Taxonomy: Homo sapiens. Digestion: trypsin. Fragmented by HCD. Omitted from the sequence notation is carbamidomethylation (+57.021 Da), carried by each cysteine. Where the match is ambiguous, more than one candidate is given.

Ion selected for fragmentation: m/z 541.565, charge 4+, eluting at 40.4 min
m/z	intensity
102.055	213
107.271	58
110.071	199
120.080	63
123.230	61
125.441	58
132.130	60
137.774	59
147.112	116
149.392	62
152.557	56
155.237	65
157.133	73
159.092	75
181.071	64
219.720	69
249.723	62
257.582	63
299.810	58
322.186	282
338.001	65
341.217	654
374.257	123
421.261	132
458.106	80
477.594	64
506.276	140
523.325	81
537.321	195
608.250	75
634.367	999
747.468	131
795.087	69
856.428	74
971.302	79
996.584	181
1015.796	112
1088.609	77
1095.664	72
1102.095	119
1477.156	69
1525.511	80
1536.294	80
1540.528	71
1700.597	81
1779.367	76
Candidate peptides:
  LAHVGEVRAQLLELPYARK	90%
PTMs: none; Calculated mass: 2162.2324 Da; Backbone bonds with an ion: 7 of 18; From protein: Serpin B9 (SERPINB9, P50453); Taxon: Homo sapiens; Residues the ladder does not order: L1-H3, G5-E13, A17-R18
Peak annotations: 102.055: E immonium; 110.071: H immonium; 147.112: y1; 157.133: a2; 322.186: b3; 374.257: y3; 421.261: b4; 537.321: y4; 634.367: y5; 747.468: y6